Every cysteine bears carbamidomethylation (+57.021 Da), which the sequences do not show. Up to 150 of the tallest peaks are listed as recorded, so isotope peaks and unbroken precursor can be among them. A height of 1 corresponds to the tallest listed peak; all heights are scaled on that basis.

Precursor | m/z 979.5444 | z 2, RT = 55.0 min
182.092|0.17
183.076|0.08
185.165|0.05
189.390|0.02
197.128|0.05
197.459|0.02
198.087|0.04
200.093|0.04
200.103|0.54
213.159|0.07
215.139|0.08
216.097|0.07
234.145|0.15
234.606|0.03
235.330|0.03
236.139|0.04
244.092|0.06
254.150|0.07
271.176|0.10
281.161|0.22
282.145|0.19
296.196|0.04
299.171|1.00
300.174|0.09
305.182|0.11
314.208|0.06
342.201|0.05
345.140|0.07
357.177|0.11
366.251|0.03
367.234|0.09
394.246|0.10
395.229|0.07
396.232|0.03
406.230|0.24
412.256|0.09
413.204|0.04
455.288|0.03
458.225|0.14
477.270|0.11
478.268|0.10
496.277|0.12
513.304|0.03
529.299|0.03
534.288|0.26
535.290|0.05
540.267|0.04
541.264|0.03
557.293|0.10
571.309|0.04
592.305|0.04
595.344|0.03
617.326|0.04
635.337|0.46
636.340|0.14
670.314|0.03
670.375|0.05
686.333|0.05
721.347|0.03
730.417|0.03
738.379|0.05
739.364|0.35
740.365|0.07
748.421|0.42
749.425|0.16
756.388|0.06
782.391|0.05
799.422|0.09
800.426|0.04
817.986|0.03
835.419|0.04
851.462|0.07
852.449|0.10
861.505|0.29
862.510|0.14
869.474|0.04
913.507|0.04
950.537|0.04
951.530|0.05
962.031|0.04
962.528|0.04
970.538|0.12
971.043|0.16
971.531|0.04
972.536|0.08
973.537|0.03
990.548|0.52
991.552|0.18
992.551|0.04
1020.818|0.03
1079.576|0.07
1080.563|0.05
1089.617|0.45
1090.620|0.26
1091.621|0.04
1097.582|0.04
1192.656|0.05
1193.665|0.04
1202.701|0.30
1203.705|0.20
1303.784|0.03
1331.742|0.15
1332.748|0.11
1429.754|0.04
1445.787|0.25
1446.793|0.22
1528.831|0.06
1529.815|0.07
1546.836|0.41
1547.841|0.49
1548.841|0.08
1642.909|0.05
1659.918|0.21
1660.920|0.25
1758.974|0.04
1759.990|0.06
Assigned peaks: {"234.145": "y2", "305.182": "y3", "406.230": "y4", "477.270": "y5", "534.288": "y6", "635.337": "y7", "748.421": "y8", "861.505": "y9", "990.548": "y10", "1089.617": "y11", "1202.701": "y12", "1331.742": "y13", "1445.787": "y14", "1546.836": "y15", "1659.918": "y16", "1758.974": "y17", "200.103": "b2", "299.171": "b3", "412.256": "b4", "513.304": "b5", "756.388": "b7", "869.474": "b8", "1097.582": "b10", "617.326": "y7-H2O", "730.417": "y8-H2O", "972.536": "y10-H2O", "1528.831": "y15-H2O", "1529.815": "y15-NH3", "182.092": "b2-H2O", "183.076": "b2-NH3", "281.161": "b3-H2O", "282.145": "b3-NH3", "394.246": "b4-H2O", "395.229": "b4-NH3", "496.277": "b5-NH3", "738.379": "b7-H2O", "739.364": "b7-NH3", "851.462": "b8-H2O", "852.449": "b8-NH3", "950.537": "b9-H2O", "1079.576": "b10-H2O", "1080.563": "b10-NH3", "1192.656": "b11-H2O", "271.176": "a3", "970.538": "prec-H2O²⁺", "185.165": "int(VI-CO)", "197.128": "int(IT-H2O)", "198.087": "int(TN-H2O)", "213.159": "int(VI)", "215.139": "int(IT)", "216.097": "int(TN)", "244.092": "int(NE)", "296.196": "int(VIT-H2O)", "314.208": "int(VIT)", "342.201": "int(ELV)", "345.140": "int(TNE)", "357.177": "int(NEL)", "455.288": "int(LVEI)", "458.225": "int(ITNE)", "300.174": "b3+i", "396.232": "b4-NH3+i", "535.290": "y6+i", "636.340": "y7+i", "740.365": "b7-NH3+i", "749.425": "y8+i", "862.510": "y9+i", "971.043": "prec-H2O²⁺+i", "973.537": "y10-H2O+i", "991.552": "y10+i", "992.551": "y10+2i", "1090.620": "y11+i", "1091.621": "y11+2i", "1193.665": "b11-H2O+i", "1203.705": "y12+i", "1332.748": "y13+i", "1446.793": "y14+i", "1547.841": "y15+i", "1548.841": "y15+2i", "1660.920": "y16+i", "1759.990": "y17+i"}
Rank 1: QAVITNELVEIITGATASK (confidence 0.99)
PTMs: none | Molecular formula: C85H148N22O30 | Monoisotopic mass: 1957.0732 Da | Mass error: +0.5 ppm | Intensity explained: 88% | Backbone bonds with an ion: 16 of 18 | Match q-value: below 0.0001 | Protein match: ATP synthase subunit gamma (CTHT_0057740, G0SCM3) | Protein positions: 278-296 | Stretches of unproven order: Q1-A2, S18-K19

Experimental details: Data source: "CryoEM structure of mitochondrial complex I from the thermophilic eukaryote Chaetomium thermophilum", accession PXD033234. Sample origin: Thermochaetoides thermophila. Enzymatic digestion was performed using trypsin. Instrument used: Orbitrap Fusion Lumos. Fragmentation used: HCD.